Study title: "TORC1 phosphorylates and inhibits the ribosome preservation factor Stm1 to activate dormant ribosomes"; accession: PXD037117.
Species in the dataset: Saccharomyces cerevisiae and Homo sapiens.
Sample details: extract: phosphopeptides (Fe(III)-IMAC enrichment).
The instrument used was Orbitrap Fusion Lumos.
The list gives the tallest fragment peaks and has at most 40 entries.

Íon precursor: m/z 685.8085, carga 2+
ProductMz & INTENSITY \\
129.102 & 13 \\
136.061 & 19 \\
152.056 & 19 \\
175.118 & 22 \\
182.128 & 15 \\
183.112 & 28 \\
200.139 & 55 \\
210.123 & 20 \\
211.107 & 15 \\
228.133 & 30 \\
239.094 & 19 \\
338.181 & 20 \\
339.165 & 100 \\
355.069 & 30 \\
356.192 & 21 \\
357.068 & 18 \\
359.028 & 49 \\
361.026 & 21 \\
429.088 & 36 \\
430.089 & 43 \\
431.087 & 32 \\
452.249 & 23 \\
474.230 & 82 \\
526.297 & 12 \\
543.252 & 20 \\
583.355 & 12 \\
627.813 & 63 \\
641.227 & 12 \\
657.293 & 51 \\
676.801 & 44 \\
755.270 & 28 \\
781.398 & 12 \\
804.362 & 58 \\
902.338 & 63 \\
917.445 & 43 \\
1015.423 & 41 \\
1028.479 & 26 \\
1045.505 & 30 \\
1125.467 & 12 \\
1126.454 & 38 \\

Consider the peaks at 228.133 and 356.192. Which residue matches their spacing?
Gap of 128.059 observed, consistent with residue mass 128.059 for glutamine (Q).

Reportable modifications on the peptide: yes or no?
The answer is yes: phosphorylation on S7.

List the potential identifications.
QVQLFNS[Phospho]PSDR 99%

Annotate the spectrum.
175.12 [y(1)]; 474.23 [y(4)]; 641.23 [y(5)]; 755.27 [y(6)]; 902.34 [y(7)]; 1015.42 [y(8)]; 228.13 [b(2)]; 356.19 [b(3)]; 543.25 [y(5)-H3PO4]; 657.29 [y(6)-H3PO4]; 804.36 [y(7)-H3PO4]; 917.45 [y(8)-H3PO4]; 1045.51 [y(9)-H3PO4]; 1125.47 [y(9)-H2O]; 1126.45 [y(9)-NH3]; 210.12 [b(2)-H2O]; 211.11 [b(2)-NH3]; 338.18 [b(3)-H2O]; 339.17 [b(3)-NH3]; 452.25 [b(4)-NH3]; 200.14 [a(2)]; 676.80 [precursor-H2O++]

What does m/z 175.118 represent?
You are looking at y(1) at m/z 175.118, which corresponds to the last residue (R), charge 1+.

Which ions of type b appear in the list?
b2 and b3.